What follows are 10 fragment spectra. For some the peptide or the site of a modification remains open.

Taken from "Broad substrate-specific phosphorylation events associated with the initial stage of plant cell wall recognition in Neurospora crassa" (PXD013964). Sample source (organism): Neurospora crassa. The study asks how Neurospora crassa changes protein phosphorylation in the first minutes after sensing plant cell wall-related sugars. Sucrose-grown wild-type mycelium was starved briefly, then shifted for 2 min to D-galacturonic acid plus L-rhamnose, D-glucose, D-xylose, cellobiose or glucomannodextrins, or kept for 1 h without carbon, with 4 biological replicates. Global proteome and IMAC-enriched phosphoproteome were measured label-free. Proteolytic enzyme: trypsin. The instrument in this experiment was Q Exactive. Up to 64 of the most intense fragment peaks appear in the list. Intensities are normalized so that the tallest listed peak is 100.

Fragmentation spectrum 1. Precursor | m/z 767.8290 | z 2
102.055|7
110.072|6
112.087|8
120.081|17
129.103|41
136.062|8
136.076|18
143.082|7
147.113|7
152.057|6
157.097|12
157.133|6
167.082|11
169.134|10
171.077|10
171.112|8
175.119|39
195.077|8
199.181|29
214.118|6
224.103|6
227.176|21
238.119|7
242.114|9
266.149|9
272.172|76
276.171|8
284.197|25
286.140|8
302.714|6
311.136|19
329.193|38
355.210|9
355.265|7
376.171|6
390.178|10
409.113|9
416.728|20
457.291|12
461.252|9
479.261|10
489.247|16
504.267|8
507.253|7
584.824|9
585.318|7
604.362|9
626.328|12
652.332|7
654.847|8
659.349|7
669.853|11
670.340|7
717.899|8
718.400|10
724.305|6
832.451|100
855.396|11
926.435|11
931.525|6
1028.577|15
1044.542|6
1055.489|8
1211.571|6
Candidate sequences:
1) ST[+79.9663]AS[+79.9663]PVPMFKPGR (more likely than not, 65%)
2) S[+79.9663]TAS[+79.9663]PVPMFKPGR (less likely, 35%)
Assigned peaks for the first candidate:
m/z 112.087: immonium R-NH3
m/z 120.081: immonium F
m/z 171.077: b2-H3PO4
m/z 175.119: y1
m/z 242.114: b3-H3PO4
m/z 329.193: y3
m/z 376.171: internal-PMF
m/z 409.113: b4-H3PO4
m/z 416.728: y7++
m/z 457.291: y4
m/z 504.267: internal-PMFK
m/z 584.824: y11-H3PO4++
m/z 604.362: y5
m/z 724.305: y12++
m/z 832.451: y7
m/z 931.525: y8
m/z 1028.577: y9

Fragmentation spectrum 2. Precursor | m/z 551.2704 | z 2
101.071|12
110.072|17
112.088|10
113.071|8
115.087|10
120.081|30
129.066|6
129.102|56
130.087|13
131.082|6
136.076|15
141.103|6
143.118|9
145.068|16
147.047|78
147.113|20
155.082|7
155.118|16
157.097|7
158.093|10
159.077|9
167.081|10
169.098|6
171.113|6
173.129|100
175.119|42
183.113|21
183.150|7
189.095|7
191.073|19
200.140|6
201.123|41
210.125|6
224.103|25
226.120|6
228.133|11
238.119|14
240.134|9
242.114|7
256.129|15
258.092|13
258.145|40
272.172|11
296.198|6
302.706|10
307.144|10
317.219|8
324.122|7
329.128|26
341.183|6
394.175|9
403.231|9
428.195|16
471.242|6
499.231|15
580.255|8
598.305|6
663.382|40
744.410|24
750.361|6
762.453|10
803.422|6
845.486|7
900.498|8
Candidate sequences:
1) AST[+79.9663]VIFVER (highly likely, 95%)
Assigned peaks:
m/z 112.088: immonium R-NH3
m/z 120.081: immonium F
m/z 131.082: a2
m/z 158.093: y1-NH3
m/z 159.077: b2
m/z 175.119: y1
m/z 242.114: b3-H3PO4
m/z 341.183: b4-H3PO4
m/z 403.231: y3
m/z 663.382: y5
m/z 762.453: y6
m/z 845.486: y7-H3PO4

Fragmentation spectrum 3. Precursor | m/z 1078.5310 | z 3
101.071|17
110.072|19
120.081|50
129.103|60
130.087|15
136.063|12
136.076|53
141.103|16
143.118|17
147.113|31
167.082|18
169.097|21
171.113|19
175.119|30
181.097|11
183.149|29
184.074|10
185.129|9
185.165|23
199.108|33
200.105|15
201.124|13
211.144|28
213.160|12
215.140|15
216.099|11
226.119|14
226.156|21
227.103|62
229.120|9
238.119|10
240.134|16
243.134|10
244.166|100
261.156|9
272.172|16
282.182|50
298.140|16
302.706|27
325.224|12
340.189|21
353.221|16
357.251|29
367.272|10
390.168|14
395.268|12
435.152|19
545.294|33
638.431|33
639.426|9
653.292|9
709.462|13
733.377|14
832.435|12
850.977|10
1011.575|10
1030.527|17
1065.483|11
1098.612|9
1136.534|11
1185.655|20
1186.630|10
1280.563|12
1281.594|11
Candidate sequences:
1) AVYSDSYS[+79.9663]PIALDSVVSTLSSSSQAPLALPK (about even, 50%)
2) AVYSDS[+79.9663]YSPIALDSVVSTLSSSSQAPLALPK (less likely, 20%)
3) AVYS[+79.9663]DSYSPIALDSVVSTLSSSSQAPLALPK (less likely, 15%)
Assigned peaks for the first candidate:
m/z 101.071: immonium Q
m/z 129.103: y1-H2O
m/z 130.087: y1-NH3
m/z 136.076: immonium Y
m/z 143.118: a2
m/z 147.113: y1
m/z 171.113: b2
m/z 226.156: y2-H2O
m/z 244.166: y2
m/z 282.182: internal-PIA
m/z 353.221: internal-APLA
m/z 357.251: y3
m/z 395.268: internal-PIAL
m/z 638.431: y6
m/z 709.462: y7
m/z 1011.575: y10
m/z 1065.483: b10-H3PO4
m/z 1098.612: y11
m/z 1136.534: b11-H3PO4
m/z 1185.655: y12

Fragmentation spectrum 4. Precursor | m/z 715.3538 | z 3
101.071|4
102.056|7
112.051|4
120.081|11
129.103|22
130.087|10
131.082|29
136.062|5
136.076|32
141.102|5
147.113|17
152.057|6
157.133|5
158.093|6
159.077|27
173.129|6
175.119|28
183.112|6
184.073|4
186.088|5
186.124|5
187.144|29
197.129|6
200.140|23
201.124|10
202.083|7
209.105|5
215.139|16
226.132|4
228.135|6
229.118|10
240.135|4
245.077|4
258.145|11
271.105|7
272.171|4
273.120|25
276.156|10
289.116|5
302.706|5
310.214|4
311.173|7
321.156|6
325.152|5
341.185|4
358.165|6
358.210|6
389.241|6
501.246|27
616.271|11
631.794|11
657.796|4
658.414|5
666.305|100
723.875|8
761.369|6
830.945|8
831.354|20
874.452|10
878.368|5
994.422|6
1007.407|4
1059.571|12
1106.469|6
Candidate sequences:
1) SANITISNSVGKLS[+79.9663]SSEIEK (about even, 45%)
2) SANITISNSVGKLSS[+79.9663]SEIEK (less likely, 30%)
3) SANITISNSVGKLSSS[+79.9663]EIEK (less likely, 20%)
Assigned peaks for the first candidate:
m/z 102.056: immonium E
m/z 129.103: y1-H2O
m/z 130.087: y1-NH3
m/z 131.082: a2
m/z 147.113: y1
m/z 159.077: b2
m/z 258.145: y2-H2O
m/z 271.105: internal-SNS-H2O
m/z 273.120: b3
m/z 276.156: y2
m/z 289.116: internal-SNS
m/z 389.241: y3
m/z 723.875: y14-H3PO4++
m/z 761.369: y7-H3PO4
m/z 830.945: y16-H3PO4++
m/z 874.452: y8-H3PO4
m/z 1059.571: y10-H3PO4

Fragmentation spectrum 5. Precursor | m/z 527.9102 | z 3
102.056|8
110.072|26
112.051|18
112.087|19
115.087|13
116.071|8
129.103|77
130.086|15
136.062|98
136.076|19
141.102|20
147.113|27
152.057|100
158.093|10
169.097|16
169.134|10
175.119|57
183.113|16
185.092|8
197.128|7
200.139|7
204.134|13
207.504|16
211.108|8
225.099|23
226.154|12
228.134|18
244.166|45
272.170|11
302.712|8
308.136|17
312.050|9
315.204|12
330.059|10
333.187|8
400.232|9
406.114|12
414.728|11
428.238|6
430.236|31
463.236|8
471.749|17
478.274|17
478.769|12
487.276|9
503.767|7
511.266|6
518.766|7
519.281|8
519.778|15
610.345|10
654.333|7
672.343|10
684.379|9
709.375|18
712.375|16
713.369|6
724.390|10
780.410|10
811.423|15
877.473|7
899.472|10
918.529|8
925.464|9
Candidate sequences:
1) SHT[+79.9663]PTTPASTTTTAK (more likely than not, 80%)
Assigned peaks:
m/z 110.072: immonium H
m/z 129.103: y1-H2O
m/z 130.086: y1-NH3
m/z 147.113: y1
m/z 200.139: y2-H2O
m/z 225.099: b2
m/z 308.136: b3-H3PO4
m/z 406.114: b3
m/z 430.236: y9-H2O++
m/z 709.375: y7
m/z 780.410: y8
m/z 877.473: y9

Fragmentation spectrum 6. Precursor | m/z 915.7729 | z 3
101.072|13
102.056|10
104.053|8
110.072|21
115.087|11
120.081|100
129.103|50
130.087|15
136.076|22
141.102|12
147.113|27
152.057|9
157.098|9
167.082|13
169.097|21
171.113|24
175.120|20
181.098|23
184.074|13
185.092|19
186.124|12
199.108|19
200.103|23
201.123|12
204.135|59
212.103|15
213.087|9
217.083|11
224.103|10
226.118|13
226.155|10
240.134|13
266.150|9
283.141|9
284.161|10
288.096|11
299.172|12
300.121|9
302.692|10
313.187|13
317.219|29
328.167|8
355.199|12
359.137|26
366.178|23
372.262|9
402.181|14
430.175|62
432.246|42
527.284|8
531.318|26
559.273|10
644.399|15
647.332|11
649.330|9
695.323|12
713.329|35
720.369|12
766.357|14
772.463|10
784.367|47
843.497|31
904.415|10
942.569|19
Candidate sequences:
1) AAS[+79.9663]M[+15.9949]APSVAPTFSTTDTAVAQIVDIGK (about even, 55%)
2) AASM[+15.9949]APS[+79.9663]VAPTFSTTDTAVAQIVDIGK (less likely, 15%)
3) AASM[+15.9949]APSVAPTFSTTDT[+79.9663]AVAQIVDIGK (less likely, 5%)
4) AASM[+15.9949]APSVAPTFSTT[+79.9663]DTAVAQIVDIGK (less likely, 5%)
Assigned peaks for the first candidate:
m/z 101.072: immonium Q
m/z 104.053: immonium M
m/z 115.087: a2
m/z 120.081: immonium F
m/z 129.103: y1-H2O
m/z 130.087: y1-NH3
m/z 141.102: internal-AP-CO
m/z 147.113: y1
m/z 157.098: internal-PS-CO
m/z 167.082: internal-PS-H2O
m/z 169.097: internal-AP
m/z 171.113: internal-VA
m/z 181.098: internal-PT-H2O
m/z 185.092: internal-PS
m/z 186.124: y2-H2O
m/z 199.108: internal-PT
m/z 200.103: internal-AQ
m/z 204.135: y2
m/z 212.103: b3-H3PO4
m/z 217.083: internal-TD
m/z 266.150: internal-PSV-H2O
m/z 284.161: internal-PSV
m/z 299.172: internal-VAQ
m/z 313.187: internal-AQI
m/z 317.219: y3
m/z 355.199: internal-APSV
m/z 359.137: b4-H3PO4
m/z 430.175: b5-H3PO4
m/z 432.246: y4
m/z 531.318: y5
m/z 644.399: y6
m/z 713.329: b8-H3PO4
m/z 772.463: y7
m/z 784.367: b9-H3PO4
m/z 843.497: y8
m/z 942.569: y9

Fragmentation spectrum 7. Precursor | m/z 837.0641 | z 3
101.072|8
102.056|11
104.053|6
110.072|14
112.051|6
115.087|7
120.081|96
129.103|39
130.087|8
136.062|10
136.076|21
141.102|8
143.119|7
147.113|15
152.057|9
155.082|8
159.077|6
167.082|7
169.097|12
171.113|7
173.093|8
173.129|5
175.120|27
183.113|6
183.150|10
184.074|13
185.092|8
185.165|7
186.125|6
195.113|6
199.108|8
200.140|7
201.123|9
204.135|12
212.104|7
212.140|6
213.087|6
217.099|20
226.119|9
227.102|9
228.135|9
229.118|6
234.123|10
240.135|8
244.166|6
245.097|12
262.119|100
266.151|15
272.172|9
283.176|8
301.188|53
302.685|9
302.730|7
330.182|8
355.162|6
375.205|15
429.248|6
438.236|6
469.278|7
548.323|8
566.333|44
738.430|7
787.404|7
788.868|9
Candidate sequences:
1) FNIVDYSINPDRSSS[+79.9663]PAPPAPGK (more likely than not, 65%)
2) FNIVDYSINPDRSS[+79.9663]SPAPPAPGK (less likely, 15%)
3) FNIVDYSINPDRS[+79.9663]SSPAPPAPGK (less likely, 5%)
Assigned peaks for the first candidate:
m/z 120.081: immonium F
m/z 129.103: y1-H2O
m/z 130.087: y1-NH3
m/z 136.076: immonium Y
m/z 141.102: internal-PA-CO
m/z 147.113: y1
m/z 155.082: internal-PG
m/z 169.097: internal-PA
m/z 173.129: internal-SI-CO
m/z 183.113: internal-SI-H2O
m/z 185.092: internal-PD-CO
m/z 186.125: y2-H2O
m/z 195.113: internal-PP
m/z 200.140: internal-NI-CO
m/z 201.123: internal-SI
m/z 204.135: y2
m/z 212.104: internal-NP
m/z 213.087: internal-PD
m/z 226.119: internal-APG
m/z 228.135: internal-NI
m/z 234.123: a2
m/z 262.119: b2
m/z 266.151: internal-PAP
m/z 283.176: y3-H2O
m/z 301.188: y3
m/z 375.205: b3
m/z 469.278: y5
m/z 566.333: y6

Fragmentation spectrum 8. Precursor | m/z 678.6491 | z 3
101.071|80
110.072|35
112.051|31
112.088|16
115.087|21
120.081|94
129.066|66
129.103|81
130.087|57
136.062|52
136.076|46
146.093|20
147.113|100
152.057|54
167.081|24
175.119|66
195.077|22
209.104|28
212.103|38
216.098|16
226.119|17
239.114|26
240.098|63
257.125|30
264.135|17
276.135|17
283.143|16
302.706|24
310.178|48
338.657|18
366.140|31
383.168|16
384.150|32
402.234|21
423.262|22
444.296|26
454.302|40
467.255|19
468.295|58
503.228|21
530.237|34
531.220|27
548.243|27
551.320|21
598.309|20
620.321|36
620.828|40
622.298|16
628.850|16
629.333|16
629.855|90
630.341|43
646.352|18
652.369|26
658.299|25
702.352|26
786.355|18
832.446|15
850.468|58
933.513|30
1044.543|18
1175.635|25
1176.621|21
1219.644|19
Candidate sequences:
1) QQSGFQQAQT[+79.9663]PTTGALYK (almost certain, 99%)
Assigned peaks:
m/z 101.071: a1
m/z 120.081: immonium F
m/z 129.066: internal-GA
m/z 129.103: y1-H2O
m/z 130.087: y1-NH3
m/z 136.076: immonium Y
m/z 147.113: y1
m/z 216.098: internal-QS
m/z 239.114: b2-H2O
m/z 240.098: b2-NH3
m/z 257.125: b2
m/z 276.135: internal-FQ
m/z 310.178: y2
m/z 383.168: b4-H2O
m/z 384.150: b4-NH3
m/z 423.262: y3
m/z 467.255: y9-H3PO4++
m/z 530.237: b5-H2O
m/z 531.220: b5-NH3
m/z 548.243: b5
m/z 551.320: y5
m/z 652.369: y6
m/z 658.299: b6-H2O
m/z 786.355: b7-H2O
m/z 850.468: y8
m/z 933.513: y9-H3PO4

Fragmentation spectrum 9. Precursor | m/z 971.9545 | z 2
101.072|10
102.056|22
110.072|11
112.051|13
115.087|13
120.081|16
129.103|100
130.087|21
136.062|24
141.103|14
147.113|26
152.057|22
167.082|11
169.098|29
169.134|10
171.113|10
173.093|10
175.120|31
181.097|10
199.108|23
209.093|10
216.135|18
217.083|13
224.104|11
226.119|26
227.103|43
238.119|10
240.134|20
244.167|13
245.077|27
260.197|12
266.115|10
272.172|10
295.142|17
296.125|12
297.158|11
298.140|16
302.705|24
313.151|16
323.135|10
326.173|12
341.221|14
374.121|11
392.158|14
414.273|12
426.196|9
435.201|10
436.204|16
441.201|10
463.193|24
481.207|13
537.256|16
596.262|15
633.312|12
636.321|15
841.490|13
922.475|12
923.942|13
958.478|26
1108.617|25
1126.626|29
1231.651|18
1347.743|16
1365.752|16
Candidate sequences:
1) [+42.0106]-ADSKST[+79.9663]PQALSVVTSSDK (about even, 45%)
2) [+42.0106]-ADSKS[+79.9663]TPQALSVVTSSDK (less likely, 35%)
3) [+42.0106]-ADS[+79.9663]KSTPQALSVVTSSDK (less likely, 5%)
Assigned peaks for the first candidate:
m/z 101.072: immonium Q
m/z 129.103: y1-H2O
m/z 130.087: y1-NH3
m/z 147.113: y1
m/z 426.196: b4-H2O
m/z 436.204: y4
m/z 537.256: y5
m/z 636.321: y6
m/z 1231.651: y12

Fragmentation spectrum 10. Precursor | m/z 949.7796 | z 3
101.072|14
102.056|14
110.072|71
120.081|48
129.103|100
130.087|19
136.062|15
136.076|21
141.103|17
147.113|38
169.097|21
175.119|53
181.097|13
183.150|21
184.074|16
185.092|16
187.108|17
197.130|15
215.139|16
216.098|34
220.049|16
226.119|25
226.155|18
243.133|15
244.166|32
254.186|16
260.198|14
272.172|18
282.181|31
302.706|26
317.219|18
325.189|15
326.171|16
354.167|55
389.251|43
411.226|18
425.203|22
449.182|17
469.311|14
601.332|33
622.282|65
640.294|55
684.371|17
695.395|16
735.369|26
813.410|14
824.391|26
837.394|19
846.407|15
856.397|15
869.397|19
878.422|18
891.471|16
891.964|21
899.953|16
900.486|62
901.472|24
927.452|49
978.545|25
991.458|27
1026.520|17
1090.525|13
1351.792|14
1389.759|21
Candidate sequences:
1) [-17.0265]-QELANTLLKPSTSSS[+79.9663]HVNEM[+15.9949]PDLTR (less likely, 25%)
2) [-17.0265]-QELANTLLKPSTSS[+79.9663]SHVNEM[+15.9949]PDLTR (less likely, 20%)
3) [-17.0265]-QELANTLLKPS[+79.9663]TSSSHVNEM[+15.9949]PDLTR (less likely, 15%)
4) [-17.0265]-QELANTLLKPSTS[+79.9663]SSHVNEM[+15.9949]PDLTR (less likely, 15%)
Assigned peaks for the first candidate:
m/z 101.072: immonium Q
m/z 102.056: immonium E
m/z 110.072: immonium H
m/z 175.119: y1
m/z 326.171: a3
m/z 354.167: b3
m/z 389.251: y3
m/z 425.203: b4
m/z 601.332: y5
m/z 622.282: b6-H2O
m/z 640.294: b6
m/z 684.371: y6-CH4SO
m/z 735.369: b7-H2O
m/z 813.410: y7-CH4SO
m/z 927.452: y8-CH4SO
m/z 991.458: y8
m/z 1026.520: y9-CH4SO
m/z 1090.525: y9